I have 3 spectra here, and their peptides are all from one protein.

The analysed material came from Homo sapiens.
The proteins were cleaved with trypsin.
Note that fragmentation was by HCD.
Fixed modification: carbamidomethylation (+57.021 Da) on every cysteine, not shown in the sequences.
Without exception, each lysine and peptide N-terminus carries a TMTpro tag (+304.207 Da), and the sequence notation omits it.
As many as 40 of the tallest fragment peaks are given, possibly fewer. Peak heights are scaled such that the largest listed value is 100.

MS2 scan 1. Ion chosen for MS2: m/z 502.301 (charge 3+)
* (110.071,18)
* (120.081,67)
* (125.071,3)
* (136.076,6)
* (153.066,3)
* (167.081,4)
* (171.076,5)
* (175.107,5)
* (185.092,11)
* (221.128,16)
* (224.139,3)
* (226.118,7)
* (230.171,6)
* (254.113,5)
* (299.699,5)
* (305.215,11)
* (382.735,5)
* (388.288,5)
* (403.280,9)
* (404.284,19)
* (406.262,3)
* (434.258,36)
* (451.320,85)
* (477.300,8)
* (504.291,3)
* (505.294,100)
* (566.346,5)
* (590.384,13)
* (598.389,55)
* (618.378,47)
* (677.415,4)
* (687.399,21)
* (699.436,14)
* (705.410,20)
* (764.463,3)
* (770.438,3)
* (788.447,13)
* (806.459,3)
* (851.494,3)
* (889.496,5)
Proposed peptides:
1) EALSTTFK | almost certain
Matched peaks:
| m/z | ion |
|---|---|
| 120.081 | imm. F |
| 299.699 | y2^2 |
| 305.215 | tag ion |
| 406.262 | a1 |
| 434.258 | b1 |
| 451.320 | y1 |
| 477.300 | a2 |
| 505.294 | b2 |
| 590.384 | a3 |
| 598.389 | y2 |
| 618.378 | b3 |
| 677.415 | a4 |
| 687.399 | b4-18 |
| 699.436 | y3 |
| 705.410 | b4 |
| 788.447 | b5-18 |
| 806.459 | b5 |
| 889.496 | b6-18 |

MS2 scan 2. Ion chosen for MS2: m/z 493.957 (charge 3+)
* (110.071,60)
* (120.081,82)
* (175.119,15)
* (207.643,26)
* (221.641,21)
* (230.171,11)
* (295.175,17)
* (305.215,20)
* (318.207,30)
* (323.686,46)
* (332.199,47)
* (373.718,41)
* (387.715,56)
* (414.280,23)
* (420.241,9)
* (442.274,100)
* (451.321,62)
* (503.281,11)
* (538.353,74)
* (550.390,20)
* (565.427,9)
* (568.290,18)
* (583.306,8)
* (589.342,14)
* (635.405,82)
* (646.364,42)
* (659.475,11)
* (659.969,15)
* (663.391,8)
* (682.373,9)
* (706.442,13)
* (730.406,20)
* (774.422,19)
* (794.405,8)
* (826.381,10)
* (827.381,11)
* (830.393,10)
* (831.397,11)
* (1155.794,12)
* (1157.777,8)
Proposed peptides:
1) HFGQAPSK | almost certain
Matched peaks:
| m/z | ion |
|---|---|
| 110.071 | imm. H |
| 120.081 | imm. F |
| 221.641 | b1^2 |
| 295.175 | b2^2 |
| 305.215 | tag ion |
| 318.207 | y3^2 |
| 323.686 | b3^2 |
| 387.715 | b4^2 |
| 414.280 | a1 |
| 442.274 | b1 |
| 451.321 | y1 |
| 538.353 | y2 |
| 589.342 | b2 |
| 635.405 | y3 |
| 646.364 | b3 |
| 706.442 | y4 |
| 774.422 | b4 |

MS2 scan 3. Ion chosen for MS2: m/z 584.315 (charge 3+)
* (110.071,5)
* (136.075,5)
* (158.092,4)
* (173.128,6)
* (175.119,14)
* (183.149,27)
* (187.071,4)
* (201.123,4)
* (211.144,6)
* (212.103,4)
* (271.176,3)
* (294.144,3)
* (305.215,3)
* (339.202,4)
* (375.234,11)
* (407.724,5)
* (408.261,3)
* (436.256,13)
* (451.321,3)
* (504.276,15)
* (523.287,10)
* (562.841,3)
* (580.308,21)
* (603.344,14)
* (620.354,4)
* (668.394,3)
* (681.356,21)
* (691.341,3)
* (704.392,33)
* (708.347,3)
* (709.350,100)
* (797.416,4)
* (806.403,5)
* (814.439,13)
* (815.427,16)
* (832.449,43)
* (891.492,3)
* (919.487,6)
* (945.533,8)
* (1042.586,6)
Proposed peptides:
1) MSGEPIQTVESIR | almost certain
Matched peaks:
| m/z | ion |
|---|---|
| 158.092 | y1-17 |
| 173.128 | int(TV-28) |
| 175.119 | y1 |
| 183.149 | int(PI-28) |
| 187.071 | int(GE) |
| 201.123 | int(TV) |
| 211.144 | int(PI) |
| 271.176 | y2-17 |
| 305.215 | tag ion |
| 339.202 | int(PIQ) |
| 375.234 | y3 |
| 407.724 | y7-18^2 |
| 408.261 | a1 |
| 436.256 | b1 |
| 504.276 | y4 |
| 523.287 | b2 |
| 580.308 | b3 |
| 603.344 | y5 |
| 681.356 | a4 |
| 691.341 | b4-18 |
| 704.392 | y6 |
| 709.350 | b4 |
| 806.403 | b5 |
| 814.439 | y7-18 |
| 815.427 | y7-17 |
| 832.449 | y7 |
| 891.492 | a6 |
| 919.487 | b6 |
| 945.533 | y8 |
| 1042.586 | y9 |

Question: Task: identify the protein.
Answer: Regulation of nuclear pre-mRNA domain-containing protein 2 (RPRD2, Q5VT52).

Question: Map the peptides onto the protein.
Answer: EALSTTFK (143-150), HFGQAPSK (1025-1032), MSGEPIQTVESIR (1098-1110).

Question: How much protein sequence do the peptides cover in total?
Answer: They cover 2% of the protein, 29 of its 1461 residues.